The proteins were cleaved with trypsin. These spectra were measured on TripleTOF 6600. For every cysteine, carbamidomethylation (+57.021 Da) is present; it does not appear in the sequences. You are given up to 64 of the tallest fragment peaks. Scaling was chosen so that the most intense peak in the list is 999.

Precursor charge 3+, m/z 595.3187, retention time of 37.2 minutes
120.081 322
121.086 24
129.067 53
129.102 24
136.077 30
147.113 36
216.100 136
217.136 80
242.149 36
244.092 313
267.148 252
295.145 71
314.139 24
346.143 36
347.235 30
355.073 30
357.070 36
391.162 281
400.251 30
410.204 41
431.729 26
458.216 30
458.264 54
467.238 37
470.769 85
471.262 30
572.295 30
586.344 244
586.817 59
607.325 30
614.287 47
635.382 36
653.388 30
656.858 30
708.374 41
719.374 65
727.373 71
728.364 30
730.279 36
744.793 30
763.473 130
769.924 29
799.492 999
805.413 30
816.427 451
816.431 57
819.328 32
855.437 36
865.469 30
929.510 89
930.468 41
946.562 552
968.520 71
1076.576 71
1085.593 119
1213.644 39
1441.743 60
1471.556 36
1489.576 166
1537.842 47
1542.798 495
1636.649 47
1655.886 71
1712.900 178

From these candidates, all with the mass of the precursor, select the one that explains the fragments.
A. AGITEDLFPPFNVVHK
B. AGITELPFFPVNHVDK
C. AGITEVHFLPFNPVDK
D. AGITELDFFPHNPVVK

Result: C, AGITEVHFLPFNPVDK. How many b and y ions does each candidate match? 8 for A, 8 for B, 18 for C and 8 for D.

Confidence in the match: firm, 99%
Interpreted peaks: [(147.11, "y1"), (458.26, "y4"), (719.37, "y6"), (816.43, "y7"), (929.51, "y8"), (1076.58, "y9"), (1213.64, "y10"), (607.33, "y10++"), (656.86, "y11++"), (1441.74, "y12"), (1542.80, "y13"), (1655.89, "y14"), (1712.90, "y15"), (129.07, "b2"), (242.15, "b3"), (708.37, "b7"), (855.44, "b8"), (968.52, "b9"), (129.10, "y1-H2O"), (120.08, "imm F")]